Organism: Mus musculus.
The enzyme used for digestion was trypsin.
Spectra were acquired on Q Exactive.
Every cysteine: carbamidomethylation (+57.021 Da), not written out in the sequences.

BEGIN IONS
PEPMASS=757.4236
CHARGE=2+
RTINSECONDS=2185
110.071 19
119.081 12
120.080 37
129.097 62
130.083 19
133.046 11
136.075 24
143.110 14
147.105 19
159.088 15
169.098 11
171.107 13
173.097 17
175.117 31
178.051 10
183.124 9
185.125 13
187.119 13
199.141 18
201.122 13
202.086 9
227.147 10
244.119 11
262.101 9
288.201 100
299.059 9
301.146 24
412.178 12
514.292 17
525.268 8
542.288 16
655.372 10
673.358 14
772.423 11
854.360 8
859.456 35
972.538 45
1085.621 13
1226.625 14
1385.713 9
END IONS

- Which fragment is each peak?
  169.098 b2-NH3, 175.117 y1, 201.122 internal LS, 288.201 y2, 301.146 b3, 412.178 b4-NH3, 514.292 a5, 542.288 b5, 655.372 b6, 673.358 y6, 772.423 y7, 859.456 y8, 972.538 y9, 1085.621 y10, 1226.625 b12

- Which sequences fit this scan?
  KGDQILSVNGVDLR, probability 99%